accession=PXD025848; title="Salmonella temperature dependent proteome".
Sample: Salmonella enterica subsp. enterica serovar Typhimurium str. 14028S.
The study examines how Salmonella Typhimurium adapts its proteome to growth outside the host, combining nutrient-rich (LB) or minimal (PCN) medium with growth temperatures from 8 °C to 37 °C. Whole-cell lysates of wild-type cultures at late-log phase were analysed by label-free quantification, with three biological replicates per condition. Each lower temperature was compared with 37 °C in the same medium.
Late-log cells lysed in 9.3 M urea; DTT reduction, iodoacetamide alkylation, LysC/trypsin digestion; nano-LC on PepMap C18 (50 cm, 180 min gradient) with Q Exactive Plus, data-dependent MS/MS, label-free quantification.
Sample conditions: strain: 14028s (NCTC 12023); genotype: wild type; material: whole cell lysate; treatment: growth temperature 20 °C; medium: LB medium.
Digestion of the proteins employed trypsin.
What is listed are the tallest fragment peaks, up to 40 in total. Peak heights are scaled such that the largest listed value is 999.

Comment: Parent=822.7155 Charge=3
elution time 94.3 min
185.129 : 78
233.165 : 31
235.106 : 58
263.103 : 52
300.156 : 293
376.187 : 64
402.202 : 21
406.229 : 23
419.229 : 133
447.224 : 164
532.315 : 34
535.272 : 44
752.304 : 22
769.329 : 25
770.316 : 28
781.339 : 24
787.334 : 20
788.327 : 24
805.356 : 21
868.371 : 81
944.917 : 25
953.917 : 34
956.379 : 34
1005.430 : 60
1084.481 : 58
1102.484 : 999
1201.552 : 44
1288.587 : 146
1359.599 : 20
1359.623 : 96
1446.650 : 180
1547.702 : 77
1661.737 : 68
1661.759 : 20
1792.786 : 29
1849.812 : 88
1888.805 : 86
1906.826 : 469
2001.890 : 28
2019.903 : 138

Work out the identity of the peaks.
406.229 y4
535.272 y5 +E
781.339 y7 +MD
868.371 y8 +S
1005.430 y9 +H
1102.484 y10 +P
1201.552 y11 +V
1288.587 y12 +S
1359.623 y13 +A
1446.650 y14 +S
1547.702 y15 +T
1661.737 y16 +N
1792.786 y17 +M
1849.812 y18 +G
1906.826 y19 +G
953.917 y19++
2019.903 y20 +I
185.129 b2 +AL
300.156 b3 +D
447.224 b4 +F
1084.481 y10-H2O
1888.805 y19-H2O
944.917 y19-H2O++
2001.890 y20-H2O
419.229 a4
235.106 int. DF-CO
263.103 int. DF
376.187 int. LDF

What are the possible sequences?
ALDFIGGMNTSASVPHSMDESTAK
Reliability: 0.99

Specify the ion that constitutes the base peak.
The ion y10 gives the peak at m/z 1102.484; it corresponds to the last 10 residues (PHSMDESTAK), charge 1+.